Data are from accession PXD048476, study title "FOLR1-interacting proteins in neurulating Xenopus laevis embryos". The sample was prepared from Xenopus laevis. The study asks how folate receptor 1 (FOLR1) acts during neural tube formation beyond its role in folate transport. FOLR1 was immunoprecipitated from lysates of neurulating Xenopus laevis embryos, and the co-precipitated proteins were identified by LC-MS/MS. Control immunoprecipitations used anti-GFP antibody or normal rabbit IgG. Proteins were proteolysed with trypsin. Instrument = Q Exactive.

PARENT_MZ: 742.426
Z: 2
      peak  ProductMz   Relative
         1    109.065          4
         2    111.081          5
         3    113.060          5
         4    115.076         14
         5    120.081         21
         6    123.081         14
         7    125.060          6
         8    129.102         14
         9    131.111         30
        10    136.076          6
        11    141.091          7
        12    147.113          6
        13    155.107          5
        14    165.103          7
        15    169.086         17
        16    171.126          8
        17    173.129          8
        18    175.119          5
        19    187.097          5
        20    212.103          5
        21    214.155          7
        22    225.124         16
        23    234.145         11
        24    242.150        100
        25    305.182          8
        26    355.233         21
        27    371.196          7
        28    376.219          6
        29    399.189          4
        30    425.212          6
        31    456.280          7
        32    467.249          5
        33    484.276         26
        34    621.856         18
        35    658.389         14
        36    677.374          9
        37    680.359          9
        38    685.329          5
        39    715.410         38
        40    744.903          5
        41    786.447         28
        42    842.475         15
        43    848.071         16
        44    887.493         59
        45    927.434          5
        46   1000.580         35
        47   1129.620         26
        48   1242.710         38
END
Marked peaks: y1 +K 147.11 | y2 +S 234.15 | y3 +A 305.18 | y4 +A 376.22 | y6 +PK(+57.02) 658.39 | y7 +G 715.41 | y8 +A 786.45 | y9 +T 887.49 | y10 +I 1000.58 | y11 +E 1129.62 | y12 +L 1242.71 | y12++ 621.86 | b2 +LQ 242.15 | b3 +L 355.23 | b4 +E 484.28 | y1-H2O 129.10 | y13-NH3++ 677.37 | b2-NH3 225.12 | b4-NH3 467.25 | a2 214.16 | a4 456.28
Potential peptides:
* LQLEITAGPK(+57.02)AASK: 75%